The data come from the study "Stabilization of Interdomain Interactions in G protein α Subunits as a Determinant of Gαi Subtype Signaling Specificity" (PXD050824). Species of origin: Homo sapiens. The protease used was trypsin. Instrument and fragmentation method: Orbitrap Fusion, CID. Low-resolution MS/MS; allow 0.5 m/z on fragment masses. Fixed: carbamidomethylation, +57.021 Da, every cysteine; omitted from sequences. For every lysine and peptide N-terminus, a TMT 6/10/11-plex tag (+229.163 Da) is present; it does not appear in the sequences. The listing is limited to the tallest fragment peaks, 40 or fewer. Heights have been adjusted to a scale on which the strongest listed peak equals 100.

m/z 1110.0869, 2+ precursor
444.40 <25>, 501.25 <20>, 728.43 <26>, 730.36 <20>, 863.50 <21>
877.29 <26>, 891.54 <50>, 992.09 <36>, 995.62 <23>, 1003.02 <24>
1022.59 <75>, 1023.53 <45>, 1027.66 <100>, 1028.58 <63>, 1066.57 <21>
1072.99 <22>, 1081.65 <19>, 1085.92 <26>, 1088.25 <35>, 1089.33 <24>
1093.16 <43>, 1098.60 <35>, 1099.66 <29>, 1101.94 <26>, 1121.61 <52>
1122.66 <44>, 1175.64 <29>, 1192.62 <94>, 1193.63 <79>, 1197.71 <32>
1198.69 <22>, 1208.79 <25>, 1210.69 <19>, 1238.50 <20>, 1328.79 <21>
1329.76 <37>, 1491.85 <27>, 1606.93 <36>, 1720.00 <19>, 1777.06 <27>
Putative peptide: PSSINYMVAPVTGNDVGIR (high)
PTMs: only the fixed ones | Elemental formula: C94[13C]4H160N25[15N]O30S | Mass error: -1.2 ppm | Share of listed intensity explained: 67%
Matched peaks:
| m/z | ion |
|---|---|
| 444.40 | y4+ |
| 501.25 | b3+ |
| 728.43 | b5+ |
| 730.36 | y7+ |
| 863.50 | a6+ |
| 891.54 | b6+ |
| 1022.59 | b7+ |
| 1023.53 | b7+ 13C |
| 1027.66 | y10+ |
| 1028.58 | y10+ 13C |
| 1081.65 | y11-NH3+ |
| 1098.60 | y11+ |
| 1099.66 | y11+ 13C |
| 1101.94 | p-NH3++ |
| 1121.61 | b8+ |
| 1122.66 | b8+ 13C |
| 1175.64 | b9-NH3+ |
| 1192.62 | b9+ |
| 1193.63 | b9+ 13C |
| 1197.71 | y12+ |
| 1198.69 | y12+ 13C |
| 1328.79 | y13+ |
| 1491.85 | y14+ |